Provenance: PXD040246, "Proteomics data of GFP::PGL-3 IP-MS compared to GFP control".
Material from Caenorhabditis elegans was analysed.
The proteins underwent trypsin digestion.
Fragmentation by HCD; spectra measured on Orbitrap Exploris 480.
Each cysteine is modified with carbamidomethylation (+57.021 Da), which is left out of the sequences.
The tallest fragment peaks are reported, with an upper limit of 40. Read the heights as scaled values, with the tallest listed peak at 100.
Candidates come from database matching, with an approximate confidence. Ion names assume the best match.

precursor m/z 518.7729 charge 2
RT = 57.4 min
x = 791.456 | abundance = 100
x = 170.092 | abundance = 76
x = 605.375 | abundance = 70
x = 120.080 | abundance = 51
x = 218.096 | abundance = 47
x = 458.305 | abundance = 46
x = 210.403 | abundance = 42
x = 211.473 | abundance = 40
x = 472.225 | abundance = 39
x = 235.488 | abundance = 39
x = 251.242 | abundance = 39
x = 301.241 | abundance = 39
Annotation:
mz,ion
458.305,y4
605.375,y5
791.456,y6
218.096,a2
120.080,immonium F
Leading candidate: NMWFILGR
Probability: 90%
Chemical formula: C49H73N13O10S
Theoretical neutral mass: 1035.5324 Da
Intensity explained: 50%
Bonds covered: 3 of 7
Neutral mass: 1035.531 Da
Order taken from the database: N1-M2, I5-R8